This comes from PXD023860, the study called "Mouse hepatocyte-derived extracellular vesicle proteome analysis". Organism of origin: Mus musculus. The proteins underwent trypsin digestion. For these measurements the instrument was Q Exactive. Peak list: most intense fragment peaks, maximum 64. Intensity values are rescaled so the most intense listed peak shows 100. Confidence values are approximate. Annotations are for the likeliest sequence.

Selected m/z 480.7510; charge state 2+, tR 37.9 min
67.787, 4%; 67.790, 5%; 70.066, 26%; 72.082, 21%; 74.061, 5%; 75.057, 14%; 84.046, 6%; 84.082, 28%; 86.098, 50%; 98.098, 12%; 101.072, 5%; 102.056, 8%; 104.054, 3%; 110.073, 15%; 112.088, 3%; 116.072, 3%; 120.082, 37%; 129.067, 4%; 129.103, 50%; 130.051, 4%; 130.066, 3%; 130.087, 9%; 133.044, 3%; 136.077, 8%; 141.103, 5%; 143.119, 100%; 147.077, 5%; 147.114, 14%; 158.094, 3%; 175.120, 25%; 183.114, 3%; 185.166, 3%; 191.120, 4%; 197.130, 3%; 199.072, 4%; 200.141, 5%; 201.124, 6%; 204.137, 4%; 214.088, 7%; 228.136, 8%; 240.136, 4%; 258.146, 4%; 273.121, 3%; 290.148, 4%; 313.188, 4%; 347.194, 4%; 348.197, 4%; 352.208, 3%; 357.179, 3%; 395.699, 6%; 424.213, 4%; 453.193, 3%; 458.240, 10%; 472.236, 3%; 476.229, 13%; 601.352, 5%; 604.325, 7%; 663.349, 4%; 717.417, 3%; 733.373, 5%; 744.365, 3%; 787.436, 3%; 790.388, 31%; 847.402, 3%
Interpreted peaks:
175.120 → y1+ +R
290.148 → y2+ +D
476.229 → y3+ +W
604.325 → y4+ +K
733.373 → y5+ +E
790.388 → y6+ +G
395.699 → y6++
228.136 → b2+ +(cam)-IG
357.179 → b3+ +E
158.094 → y1-NH3+
273.121 → y2-NH3+
143.119 → a1+
200.141 → a2+
472.236 → prec-NH3++
84.046 → imm E-H2O
84.082 → imm K-NH3
86.098 → imm L/I
102.056 → imm E
112.088 → imm R-NH3
Sequence: (cam)-IGEKWDR
Match probability: 0.70
Next best: none close